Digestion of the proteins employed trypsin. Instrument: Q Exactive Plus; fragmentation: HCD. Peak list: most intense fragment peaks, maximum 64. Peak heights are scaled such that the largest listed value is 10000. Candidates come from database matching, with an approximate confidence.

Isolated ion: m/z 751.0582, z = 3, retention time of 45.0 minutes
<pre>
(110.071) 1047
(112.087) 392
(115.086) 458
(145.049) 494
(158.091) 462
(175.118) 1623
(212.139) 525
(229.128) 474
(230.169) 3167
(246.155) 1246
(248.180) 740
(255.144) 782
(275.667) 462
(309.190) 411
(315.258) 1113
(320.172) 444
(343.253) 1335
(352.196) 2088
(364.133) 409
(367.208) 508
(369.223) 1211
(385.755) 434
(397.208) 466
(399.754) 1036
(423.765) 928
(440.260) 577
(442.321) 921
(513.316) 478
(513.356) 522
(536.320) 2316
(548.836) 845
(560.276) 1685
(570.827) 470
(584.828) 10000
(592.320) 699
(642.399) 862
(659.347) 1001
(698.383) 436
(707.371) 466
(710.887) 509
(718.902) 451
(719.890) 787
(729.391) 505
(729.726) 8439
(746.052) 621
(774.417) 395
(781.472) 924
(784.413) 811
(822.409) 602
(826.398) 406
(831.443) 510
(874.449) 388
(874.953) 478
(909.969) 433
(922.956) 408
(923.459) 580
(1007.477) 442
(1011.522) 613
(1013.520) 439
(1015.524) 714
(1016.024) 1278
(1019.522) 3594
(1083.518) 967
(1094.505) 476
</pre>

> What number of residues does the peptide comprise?
The peptide is 20 residues long.

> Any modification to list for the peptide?
Yes, the peptide has a TMT 6/10/11-plex tag on the N-terminus, deamidation on N9 and oxidation on M16.

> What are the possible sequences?
[TMT6plex]-IVAERPGTN[Deamidated]STGPGPM[Oxidation]APPR
Reliability: fairly confident
Next best: nothing close

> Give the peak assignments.
immonium R-NH3 at 112.087 | y1-NH3 at 158.091 | y1 at 175.118 | intact tag at 230.169 | y2-NH3 at 255.144 | a1 at 315.258 | b1 at 343.253 | y3-NH3 at 352.196 | y3 at 369.223 | b5(2+) at 399.754 | y4 at 440.260 | b2 at 442.321 | b3 at 513.356 | b9(2+) at 584.828 | b4 at 642.399 | b12(2+) at 707.371 | precursor-CH4SO(3+) at 729.726 | y8-CH4SO at 774.417 | b5-NH3 at 781.472 | b14(2+) at 784.413 | y9-CH4SO at 831.443 | y11-CH4SO at 1019.522 | y11 at 1083.518

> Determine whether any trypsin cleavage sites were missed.
Zero missed sites.

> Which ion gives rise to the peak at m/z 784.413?
The peak at m/z 784.413 is b14(2+): the first 14 residues (IVAERPGTNSTGPG), charge 2+.

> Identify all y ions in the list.
y1, y3, y4 and y11.